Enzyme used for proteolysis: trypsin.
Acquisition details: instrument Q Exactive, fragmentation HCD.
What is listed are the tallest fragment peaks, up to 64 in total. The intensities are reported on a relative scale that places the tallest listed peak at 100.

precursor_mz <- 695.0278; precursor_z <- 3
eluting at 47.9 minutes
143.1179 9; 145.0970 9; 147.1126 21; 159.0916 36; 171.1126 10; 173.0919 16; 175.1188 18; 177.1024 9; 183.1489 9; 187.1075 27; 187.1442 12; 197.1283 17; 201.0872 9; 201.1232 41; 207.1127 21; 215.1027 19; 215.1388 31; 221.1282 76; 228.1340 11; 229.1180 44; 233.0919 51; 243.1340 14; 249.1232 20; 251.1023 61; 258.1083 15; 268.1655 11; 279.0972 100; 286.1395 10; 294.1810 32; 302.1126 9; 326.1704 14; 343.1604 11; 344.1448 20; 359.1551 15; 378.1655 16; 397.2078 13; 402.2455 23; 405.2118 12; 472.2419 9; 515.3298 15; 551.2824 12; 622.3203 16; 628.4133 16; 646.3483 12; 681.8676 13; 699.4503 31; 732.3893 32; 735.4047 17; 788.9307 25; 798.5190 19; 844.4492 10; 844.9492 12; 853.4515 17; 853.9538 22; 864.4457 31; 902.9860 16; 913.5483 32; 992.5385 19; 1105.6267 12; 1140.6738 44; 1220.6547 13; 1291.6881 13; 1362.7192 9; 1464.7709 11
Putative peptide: unknown
Measured neutral mass: 2082.062 Da